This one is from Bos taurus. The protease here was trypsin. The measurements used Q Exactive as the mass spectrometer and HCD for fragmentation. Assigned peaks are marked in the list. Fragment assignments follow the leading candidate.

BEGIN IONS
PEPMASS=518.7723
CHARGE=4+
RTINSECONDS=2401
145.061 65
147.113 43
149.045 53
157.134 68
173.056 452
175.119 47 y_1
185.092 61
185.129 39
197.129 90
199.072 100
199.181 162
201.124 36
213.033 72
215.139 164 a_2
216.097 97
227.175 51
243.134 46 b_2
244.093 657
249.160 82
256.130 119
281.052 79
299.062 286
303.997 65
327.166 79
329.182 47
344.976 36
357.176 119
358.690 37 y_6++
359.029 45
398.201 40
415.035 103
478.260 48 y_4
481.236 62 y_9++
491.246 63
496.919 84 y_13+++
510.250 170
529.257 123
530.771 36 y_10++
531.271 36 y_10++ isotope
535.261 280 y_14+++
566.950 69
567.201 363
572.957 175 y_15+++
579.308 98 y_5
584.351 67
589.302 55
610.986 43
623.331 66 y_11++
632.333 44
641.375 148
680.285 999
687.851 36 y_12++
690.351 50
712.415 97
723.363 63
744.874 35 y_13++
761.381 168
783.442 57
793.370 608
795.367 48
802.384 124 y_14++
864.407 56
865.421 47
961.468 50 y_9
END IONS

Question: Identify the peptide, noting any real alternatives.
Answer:
1) ELLIDNEK(cam)VTSGHTTTTR 90%

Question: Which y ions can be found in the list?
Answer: y1, y4, y5, y6, y9, y10, y11, y12, y13, y14 and y15.